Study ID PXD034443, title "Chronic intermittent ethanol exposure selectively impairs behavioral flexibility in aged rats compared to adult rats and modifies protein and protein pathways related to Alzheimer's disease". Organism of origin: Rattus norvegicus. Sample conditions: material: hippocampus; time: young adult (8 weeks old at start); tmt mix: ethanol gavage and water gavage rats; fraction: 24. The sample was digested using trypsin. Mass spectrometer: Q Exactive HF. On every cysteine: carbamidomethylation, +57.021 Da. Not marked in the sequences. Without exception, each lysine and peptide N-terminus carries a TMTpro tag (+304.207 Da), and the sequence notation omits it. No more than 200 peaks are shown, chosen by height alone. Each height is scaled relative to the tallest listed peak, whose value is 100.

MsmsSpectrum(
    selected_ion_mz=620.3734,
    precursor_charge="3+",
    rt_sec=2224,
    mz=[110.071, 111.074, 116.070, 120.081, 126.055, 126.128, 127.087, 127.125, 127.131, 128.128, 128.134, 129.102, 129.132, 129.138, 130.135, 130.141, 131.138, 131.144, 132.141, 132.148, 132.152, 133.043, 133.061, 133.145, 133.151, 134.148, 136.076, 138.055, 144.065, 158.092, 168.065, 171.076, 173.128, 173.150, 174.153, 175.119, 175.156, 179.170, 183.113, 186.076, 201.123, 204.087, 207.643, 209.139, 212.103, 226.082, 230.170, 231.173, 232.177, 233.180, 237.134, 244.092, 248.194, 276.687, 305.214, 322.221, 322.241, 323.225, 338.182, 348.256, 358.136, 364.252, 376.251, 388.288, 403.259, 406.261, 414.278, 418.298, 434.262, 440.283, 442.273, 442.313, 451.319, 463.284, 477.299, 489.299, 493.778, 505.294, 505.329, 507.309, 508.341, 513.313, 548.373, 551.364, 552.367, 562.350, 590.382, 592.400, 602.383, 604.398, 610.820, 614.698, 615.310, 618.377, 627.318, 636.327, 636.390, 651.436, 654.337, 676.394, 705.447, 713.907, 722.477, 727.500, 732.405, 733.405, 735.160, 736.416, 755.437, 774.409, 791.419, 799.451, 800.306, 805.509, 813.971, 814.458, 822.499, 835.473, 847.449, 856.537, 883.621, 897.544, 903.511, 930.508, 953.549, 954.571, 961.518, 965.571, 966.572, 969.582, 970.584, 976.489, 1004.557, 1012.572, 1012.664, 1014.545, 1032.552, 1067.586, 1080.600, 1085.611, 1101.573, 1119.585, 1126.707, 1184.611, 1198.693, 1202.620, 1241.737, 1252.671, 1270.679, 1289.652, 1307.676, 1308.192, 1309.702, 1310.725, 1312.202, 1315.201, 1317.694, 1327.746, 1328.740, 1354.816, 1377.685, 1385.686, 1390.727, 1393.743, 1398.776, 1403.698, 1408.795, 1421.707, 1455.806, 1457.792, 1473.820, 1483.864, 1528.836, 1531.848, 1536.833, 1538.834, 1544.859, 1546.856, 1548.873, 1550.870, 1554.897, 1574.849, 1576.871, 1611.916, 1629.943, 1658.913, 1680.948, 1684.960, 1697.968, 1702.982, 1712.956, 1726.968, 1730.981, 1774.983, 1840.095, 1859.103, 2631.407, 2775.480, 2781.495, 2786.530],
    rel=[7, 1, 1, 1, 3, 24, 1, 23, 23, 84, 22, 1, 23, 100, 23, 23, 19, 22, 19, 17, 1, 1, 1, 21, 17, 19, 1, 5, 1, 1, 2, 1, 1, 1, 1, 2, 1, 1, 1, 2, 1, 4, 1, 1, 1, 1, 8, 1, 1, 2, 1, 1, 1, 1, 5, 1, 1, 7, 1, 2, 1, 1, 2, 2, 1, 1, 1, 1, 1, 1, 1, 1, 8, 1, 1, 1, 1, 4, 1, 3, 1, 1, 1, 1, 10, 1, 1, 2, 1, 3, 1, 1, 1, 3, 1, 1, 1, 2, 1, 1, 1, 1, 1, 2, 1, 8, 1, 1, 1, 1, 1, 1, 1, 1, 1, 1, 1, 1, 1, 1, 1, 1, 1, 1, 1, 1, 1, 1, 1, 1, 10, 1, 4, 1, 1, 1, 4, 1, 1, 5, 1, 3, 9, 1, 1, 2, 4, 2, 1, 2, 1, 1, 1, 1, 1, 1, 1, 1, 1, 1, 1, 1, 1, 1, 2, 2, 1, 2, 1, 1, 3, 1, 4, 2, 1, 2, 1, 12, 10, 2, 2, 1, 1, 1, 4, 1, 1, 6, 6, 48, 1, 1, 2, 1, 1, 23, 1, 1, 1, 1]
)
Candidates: {"AELN[Deamidated]NEKK": 0.99}
Modified residues: deamidation on N4; Theoretical neutral mass: 1858.0982 Da; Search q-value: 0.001; Protein match: AP-2 complex subunit beta (Ap2b1, P62944); Residues: 20-27; Protein's organism: Rattus norvegicus; Order not fixed by the main ion series: none
Annotation:
y1 451.32
y2 883.62
y2++ 442.31
y3 1012.66
y4 1126.71
y5 1241.74
y6 1354.82
y7 1483.86
b1 376.25
b2 505.29
b3 618.38
b4 733.41
b5 847.45
b6 976.49
b7 1408.80
a1 348.26
a2 477.30
a3 590.38
p-NH3+++ 614.70
p 1859.10
intact tag 305.21
reporter ion 126.13
reporter ion 127.13
reporter ion 127.13
reporter ion 128.13
reporter ion 128.13
reporter ion 129.13
reporter ion 129.14
reporter ion 130.14
reporter ion 130.14
reporter ion 131.14
reporter ion 131.14
reporter ion 132.14
reporter ion 132.15
reporter ion 132.15
reporter ion 133.15
reporter ion 133.15
reporter ion 134.15